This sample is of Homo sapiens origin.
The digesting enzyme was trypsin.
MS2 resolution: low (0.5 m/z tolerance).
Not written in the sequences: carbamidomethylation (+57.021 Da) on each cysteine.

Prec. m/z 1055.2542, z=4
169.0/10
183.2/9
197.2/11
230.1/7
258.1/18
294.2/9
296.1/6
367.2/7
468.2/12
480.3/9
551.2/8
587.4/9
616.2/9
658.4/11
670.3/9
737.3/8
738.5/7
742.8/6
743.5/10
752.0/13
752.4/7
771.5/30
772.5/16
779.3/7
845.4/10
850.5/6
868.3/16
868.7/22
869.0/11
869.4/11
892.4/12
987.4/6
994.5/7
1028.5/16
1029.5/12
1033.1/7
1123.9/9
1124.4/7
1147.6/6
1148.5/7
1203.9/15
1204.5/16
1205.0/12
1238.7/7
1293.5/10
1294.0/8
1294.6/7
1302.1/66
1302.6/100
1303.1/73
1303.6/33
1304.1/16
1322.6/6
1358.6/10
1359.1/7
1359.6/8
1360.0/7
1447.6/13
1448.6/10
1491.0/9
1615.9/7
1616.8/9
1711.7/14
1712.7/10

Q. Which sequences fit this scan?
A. KYPVVAIPCPITYLPVCGSDYITYGNECHLCTESLK
Est. probability: 99%
Other contenders: n/a

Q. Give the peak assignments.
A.
737.3: y6+
987.4: y8+
1147.6: y9+
1447.6: y12+
1711.7: y14+
1124.4: y19++
1204.5: y20++
1302.6: y22++
1358.6: y23++
1491.0: y25++
587.4: b5+
294.2: b5++
658.4: b6+
771.5: b7+
1028.5: b9+
1238.7: b11+
670.3: b12++
752.0: b13++
1615.9: b14+
1322.6: b12-NH3+
868.3: b8+ or y22+++
1293.5: y22-NH3++ or y22-H2O++
772.5: b7+ isotope
1029.5: b9+ isotope
1448.6: y12+ isotope
1712.7: y14+ isotope

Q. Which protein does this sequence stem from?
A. Serine protease inhibitor Kazal-type 7 (SPINK7, P58062), residues 37 to 72.